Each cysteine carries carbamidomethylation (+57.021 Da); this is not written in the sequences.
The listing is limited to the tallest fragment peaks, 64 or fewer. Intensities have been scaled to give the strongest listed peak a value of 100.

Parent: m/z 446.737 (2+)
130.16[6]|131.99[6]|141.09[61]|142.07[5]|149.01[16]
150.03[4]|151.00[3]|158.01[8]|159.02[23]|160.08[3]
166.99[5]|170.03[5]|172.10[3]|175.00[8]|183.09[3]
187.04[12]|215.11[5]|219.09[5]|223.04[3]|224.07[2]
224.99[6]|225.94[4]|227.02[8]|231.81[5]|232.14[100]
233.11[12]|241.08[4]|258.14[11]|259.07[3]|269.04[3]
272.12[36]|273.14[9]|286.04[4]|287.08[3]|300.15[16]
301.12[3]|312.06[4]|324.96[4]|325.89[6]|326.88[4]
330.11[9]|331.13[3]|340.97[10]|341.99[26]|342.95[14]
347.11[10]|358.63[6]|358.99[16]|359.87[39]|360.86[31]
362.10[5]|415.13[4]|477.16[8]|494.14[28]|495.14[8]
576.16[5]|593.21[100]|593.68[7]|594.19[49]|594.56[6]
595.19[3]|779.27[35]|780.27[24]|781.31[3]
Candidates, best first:
* IWVFDGR (very high)
Modified residues: none; Chemical formula: C43H61N11O10; Theoretical neutral mass: 891.4603 Da; Explained intensity: 46%; Bond coverage: 6 of 6; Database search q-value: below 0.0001; Source protein: DNA-directed RNA polymerase subunit beta (rpoB, Q110H1); Residues: 930-936; Protein's organism: Trichodesmium erythraeum
Annotation: [(158.01, "y1-NH3"), (159.02, "imm(W)"), (175.00, "y1"), (215.11, "y2-NH3"), (232.14, "y2"), (272.12, "a2"), (300.15, "b2"), (330.11, "y3-NH3"), (347.11, "y3"), (477.16, "y4-NH3"), (494.14, "y4"), (495.14, "y4 iso1"), (576.16, "y5-NH3"), (593.21, "y5"), (779.27, "y6")]

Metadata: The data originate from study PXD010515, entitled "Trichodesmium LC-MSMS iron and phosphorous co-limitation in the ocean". Species: Trichodesmium erythraeum IMS101. Protein cleavage by trypsin. Tandem mass spectra were obtained on Orbitrap Fusion. The fragment scans are low resolution (about ±0.5 m/z).